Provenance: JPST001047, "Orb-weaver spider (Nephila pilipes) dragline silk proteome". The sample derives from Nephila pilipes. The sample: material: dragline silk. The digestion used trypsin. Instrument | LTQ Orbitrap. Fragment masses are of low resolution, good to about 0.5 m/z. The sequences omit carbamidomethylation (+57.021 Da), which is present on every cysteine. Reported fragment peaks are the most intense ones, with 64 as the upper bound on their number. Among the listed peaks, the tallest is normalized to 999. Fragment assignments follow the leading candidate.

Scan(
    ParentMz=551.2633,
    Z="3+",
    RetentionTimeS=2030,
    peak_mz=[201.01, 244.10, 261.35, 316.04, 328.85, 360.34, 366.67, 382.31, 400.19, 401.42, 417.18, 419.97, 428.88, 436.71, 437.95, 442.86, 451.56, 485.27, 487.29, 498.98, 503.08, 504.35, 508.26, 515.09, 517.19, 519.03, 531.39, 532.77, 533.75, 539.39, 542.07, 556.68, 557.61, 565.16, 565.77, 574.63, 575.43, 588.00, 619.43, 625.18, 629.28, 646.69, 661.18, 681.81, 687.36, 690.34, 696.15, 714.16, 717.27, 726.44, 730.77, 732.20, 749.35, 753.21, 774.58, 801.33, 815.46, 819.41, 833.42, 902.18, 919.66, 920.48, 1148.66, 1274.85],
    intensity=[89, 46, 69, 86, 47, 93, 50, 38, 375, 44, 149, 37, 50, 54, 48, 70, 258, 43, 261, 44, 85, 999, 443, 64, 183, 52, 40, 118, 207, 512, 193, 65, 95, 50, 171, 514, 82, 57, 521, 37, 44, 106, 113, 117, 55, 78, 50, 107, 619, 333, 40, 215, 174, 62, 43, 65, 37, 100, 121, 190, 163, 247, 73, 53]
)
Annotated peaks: y2 +NK = 261.35, y3 +V = 360.34, y5 +GS = 504.35, y6 +N[+0.9840] = 619.43, y8 +SI = 819.41, y11^2 +SAT = 539.39, y16^2 = 726.44, b2 +AE = 201.01, b5 +AGA = 400.19, b8 +SSS = 661.18, b10 +AT = 833.42, b10^2 = 417.18, b12^2 +SI = 517.19, b15^2 +N[+0.9840]GS = 646.69, b5-H2O = 382.31, b10-H2O = 815.46, b12-H2O^2 = 508.26, b13-H2O^2 = 565.77, b16-H2O^2 = 687.36, b13^2 or y12-H2O^2 = 574.63, b9 or y7 = 732.20, y9 or b11 = 920.48
Likeliest peptide: AEAGASSSATSIN[+0.9840]GSVNK, probability 99%
Chemical formula: C65H110N20O30
Theoretical neutral mass: 1650.7697 Da
Intensity explained: 57%
Bonds covered: 9 of 17
Protein: Uncharacterized protein (NPIL_72661, A0A8X6MMH5)
Position in protein: 519-536
Species: Nephila pilipes
Order not shown by the fragments: A1-E2, A3-A5, A9-T10, S11-I12, G14-S15, N17-K18